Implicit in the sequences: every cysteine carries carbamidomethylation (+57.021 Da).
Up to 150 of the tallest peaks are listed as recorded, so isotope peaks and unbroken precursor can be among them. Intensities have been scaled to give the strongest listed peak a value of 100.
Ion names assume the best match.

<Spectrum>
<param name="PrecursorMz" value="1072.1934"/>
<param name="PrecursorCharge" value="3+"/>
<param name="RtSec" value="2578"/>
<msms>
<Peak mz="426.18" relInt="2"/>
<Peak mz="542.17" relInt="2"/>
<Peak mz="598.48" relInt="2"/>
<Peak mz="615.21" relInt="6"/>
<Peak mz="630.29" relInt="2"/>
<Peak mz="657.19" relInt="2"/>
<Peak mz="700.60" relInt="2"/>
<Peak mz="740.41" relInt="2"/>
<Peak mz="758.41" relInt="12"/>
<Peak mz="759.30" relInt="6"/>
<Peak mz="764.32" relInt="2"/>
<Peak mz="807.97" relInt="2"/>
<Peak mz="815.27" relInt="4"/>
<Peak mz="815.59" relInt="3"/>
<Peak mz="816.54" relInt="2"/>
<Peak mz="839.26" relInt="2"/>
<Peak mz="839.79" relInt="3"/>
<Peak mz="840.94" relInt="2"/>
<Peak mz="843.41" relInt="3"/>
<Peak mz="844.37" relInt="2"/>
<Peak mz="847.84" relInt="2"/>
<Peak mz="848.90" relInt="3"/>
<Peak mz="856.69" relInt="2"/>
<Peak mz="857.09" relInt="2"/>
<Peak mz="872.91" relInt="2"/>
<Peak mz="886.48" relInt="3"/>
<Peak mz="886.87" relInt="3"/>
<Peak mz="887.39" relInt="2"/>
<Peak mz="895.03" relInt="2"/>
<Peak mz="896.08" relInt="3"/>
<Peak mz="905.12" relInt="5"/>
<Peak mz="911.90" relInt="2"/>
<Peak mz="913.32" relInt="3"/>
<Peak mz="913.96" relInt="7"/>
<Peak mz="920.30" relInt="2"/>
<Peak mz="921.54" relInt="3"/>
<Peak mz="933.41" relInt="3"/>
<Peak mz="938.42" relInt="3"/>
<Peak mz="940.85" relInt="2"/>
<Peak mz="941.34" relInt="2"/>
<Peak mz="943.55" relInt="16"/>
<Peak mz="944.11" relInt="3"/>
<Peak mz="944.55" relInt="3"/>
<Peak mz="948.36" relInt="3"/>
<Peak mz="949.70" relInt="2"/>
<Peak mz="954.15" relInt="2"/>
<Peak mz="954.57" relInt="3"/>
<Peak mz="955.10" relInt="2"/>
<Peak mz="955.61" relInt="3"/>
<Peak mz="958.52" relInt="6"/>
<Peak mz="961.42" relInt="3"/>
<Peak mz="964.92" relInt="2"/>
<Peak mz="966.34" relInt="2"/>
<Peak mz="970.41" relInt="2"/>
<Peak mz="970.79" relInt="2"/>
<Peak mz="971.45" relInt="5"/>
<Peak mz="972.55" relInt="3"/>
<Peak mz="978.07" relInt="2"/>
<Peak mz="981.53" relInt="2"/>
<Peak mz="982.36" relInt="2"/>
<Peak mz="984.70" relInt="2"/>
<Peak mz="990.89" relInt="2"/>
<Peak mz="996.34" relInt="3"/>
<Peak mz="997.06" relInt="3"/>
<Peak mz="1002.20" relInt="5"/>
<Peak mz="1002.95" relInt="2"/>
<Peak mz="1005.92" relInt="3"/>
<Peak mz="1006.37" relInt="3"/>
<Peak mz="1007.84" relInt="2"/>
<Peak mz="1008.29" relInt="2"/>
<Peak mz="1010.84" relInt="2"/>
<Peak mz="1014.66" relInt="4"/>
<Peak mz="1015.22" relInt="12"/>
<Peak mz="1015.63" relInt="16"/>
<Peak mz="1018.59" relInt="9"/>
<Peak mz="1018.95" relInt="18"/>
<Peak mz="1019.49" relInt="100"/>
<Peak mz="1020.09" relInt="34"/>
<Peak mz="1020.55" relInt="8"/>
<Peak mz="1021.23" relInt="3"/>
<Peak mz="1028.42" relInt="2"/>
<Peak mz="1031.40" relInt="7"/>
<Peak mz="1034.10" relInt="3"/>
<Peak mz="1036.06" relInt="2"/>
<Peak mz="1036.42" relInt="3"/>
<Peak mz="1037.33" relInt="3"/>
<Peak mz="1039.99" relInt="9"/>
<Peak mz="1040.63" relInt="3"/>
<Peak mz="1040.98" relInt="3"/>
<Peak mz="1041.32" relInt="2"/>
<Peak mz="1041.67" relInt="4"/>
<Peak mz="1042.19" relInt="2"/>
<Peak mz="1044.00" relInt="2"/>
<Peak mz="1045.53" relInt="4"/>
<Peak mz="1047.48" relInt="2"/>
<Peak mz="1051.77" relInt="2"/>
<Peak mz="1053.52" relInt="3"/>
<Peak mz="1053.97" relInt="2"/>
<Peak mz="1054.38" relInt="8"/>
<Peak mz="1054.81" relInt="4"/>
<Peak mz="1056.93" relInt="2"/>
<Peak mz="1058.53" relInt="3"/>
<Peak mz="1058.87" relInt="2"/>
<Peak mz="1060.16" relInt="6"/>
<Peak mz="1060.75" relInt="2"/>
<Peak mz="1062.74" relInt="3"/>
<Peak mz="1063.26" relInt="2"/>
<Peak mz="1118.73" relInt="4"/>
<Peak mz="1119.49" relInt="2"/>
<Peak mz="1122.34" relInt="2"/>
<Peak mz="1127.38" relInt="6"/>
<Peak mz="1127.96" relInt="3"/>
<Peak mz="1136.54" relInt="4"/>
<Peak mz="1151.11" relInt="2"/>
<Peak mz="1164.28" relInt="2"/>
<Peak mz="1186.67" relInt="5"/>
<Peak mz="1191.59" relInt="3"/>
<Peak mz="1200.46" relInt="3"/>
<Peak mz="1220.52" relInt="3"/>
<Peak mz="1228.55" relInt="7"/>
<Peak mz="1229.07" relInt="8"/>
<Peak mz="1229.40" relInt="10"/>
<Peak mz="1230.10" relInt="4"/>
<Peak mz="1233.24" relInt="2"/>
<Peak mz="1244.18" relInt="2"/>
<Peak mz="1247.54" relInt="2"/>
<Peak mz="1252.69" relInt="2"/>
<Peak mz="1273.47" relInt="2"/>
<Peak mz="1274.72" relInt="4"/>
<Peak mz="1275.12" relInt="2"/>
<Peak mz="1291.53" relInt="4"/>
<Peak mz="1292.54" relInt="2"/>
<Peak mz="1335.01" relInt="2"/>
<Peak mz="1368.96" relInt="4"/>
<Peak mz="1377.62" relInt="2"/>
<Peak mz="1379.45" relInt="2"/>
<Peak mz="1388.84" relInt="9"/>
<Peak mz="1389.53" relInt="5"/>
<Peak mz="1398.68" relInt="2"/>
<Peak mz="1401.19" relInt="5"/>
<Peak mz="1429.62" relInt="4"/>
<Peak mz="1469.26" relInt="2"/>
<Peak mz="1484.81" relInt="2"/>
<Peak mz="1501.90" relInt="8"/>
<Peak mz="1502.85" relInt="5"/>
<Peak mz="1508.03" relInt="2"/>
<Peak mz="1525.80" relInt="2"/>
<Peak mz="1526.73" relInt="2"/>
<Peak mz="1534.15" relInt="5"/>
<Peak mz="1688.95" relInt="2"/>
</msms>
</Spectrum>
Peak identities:
815.59	y8
886.48	y9 +A
943.55	y10 +G
1014.66	y11 +A
1186.67	y13 +DG
1388.84	y15 +DS
1501.90	y16 +I
955.61	b9
1015.22	b19^2
1054.38	y12-NH3
1502.85	y16 13C
Matches:
1) KASQN[+0.9840]TQPVDNSQQSVIDSDGAGASISNGPLK [outside chance, 30%]
2) KASQNTQPVDN[+0.9840]SQQSVIDSDGAGASISNGPLK [outside chance, 20%]
3) KASQ[+0.9840]NTQPVDNSQQSVIDSDGAGASISNGPLK [outside chance, 20%]
4) KASQNTQ[+0.9840]PVDNSQQSVIDSDGAGASISNGPLK [outside chance, 15%]
Too few site-determining ions to place the modification firmly.
Measured neutral mass: 3213.558 Da

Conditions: The sample originates from Arabidopsis thaliana. Conditions of this sample: strain: Col-0; material: seedlings; time: 12 days growth; extract: Strep-Tactin affinity purification of TST-AGO1 complexes. Proteins were proteolysed with trypsin. Spectra were recorded on Orbitrap Fusion using CID fragmentation. Fragments were measured at unit resolution, so match them within 0.5 m/z.